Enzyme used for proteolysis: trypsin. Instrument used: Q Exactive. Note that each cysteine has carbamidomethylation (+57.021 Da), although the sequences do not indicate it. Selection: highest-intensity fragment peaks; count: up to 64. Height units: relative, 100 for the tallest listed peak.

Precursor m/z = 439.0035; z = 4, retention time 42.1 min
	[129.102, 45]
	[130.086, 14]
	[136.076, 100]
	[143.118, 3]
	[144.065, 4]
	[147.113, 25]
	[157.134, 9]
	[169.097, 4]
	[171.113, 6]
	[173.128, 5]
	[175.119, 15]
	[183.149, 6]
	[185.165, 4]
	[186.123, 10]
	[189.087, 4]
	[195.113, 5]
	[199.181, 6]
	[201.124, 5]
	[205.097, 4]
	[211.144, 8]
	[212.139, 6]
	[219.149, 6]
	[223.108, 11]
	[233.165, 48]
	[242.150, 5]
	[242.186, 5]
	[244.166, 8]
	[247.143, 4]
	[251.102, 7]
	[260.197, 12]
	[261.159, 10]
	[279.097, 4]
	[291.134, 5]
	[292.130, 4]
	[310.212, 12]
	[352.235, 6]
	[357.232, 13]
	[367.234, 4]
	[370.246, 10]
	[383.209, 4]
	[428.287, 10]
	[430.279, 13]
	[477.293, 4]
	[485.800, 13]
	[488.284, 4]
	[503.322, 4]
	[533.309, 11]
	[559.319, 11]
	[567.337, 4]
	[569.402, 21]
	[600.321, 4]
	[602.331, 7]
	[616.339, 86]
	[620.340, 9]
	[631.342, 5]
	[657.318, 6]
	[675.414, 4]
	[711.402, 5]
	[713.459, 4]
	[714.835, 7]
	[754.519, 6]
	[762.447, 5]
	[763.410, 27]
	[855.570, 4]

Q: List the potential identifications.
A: KLQYSYDTGKPLVIK (secure, 99%)

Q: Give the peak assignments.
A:
ion	m/z
y1 +K	147.113
y2 +I	260.197
y5 +PLV	569.402
y7 +GK	754.519
y8 +T	855.570
y8++	428.287
y9++ +D	485.800
y10++ +Y	567.337
b2 +KL	242.186
b3 +Q	370.246
b4 +Y	533.309
b5 +S	620.340
y1-H2O	129.102
y1-NH3	130.086
b3-H2O	352.235
b5-H2O	602.331
PLV internal	310.212
immonium Y	136.076
Probably mixed in: LFGEAIAR (2+), giving y1 175.119, b2 261.159, y4 430.279, y5 559.319, y6 616.339, b6 631.342, y7 763.410